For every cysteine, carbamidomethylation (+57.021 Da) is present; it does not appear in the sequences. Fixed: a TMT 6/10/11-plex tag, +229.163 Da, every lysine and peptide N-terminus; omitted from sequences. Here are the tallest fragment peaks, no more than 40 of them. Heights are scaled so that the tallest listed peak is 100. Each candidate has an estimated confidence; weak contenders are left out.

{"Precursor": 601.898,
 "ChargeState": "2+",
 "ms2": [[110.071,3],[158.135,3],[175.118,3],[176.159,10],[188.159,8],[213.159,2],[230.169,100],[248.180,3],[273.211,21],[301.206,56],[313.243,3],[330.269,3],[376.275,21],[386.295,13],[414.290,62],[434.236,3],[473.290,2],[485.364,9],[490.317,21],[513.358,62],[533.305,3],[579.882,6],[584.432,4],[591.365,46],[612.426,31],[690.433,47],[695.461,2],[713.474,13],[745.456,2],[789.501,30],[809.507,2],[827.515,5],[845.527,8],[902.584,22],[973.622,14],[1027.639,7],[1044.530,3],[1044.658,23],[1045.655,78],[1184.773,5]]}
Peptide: ALVVTNK
Est. probability: 99%
Lower-ranked matches: none in contention
Formula: C49[13C]8H101N11[15N]2O14
Calculated mass: 1201.7800 Da
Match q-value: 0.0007
Protein: Tudor domain-containing protein (NEMVEDRAFT_v1g246510, A7SP53)
Location: 3506-3512
Taxon: Nematostella vectensis
Precursor neutral mass: 1201.781 Da
Peak assignments: 230.169 [intact tag]; 414.290 [b2]; 513.358 [b3]; 301.206 [b1]; 690.433 [y4]; 591.365 [y3]; 612.426 [b4]; 789.501 [y5]; 902.584 [y6]; 273.211 [a1]; 490.317 [y2]; 376.275 [y1]; 386.295 [a2]; 713.474 [b5]; 485.364 [a3]; 827.515 [b6]; 584.432 [a4]; 473.290 [y2-NH3]; 213.159 [internal LV]; 695.461 [b5-H2O]; 809.507 [b6-H2O]

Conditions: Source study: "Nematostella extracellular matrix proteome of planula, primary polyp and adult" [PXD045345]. Sample organism: Nematostella vectensis. The sample: material: decellularized mesoglea (extracellular matrix). The digest was prepared with trypsin. Source instrument: Q Exactive.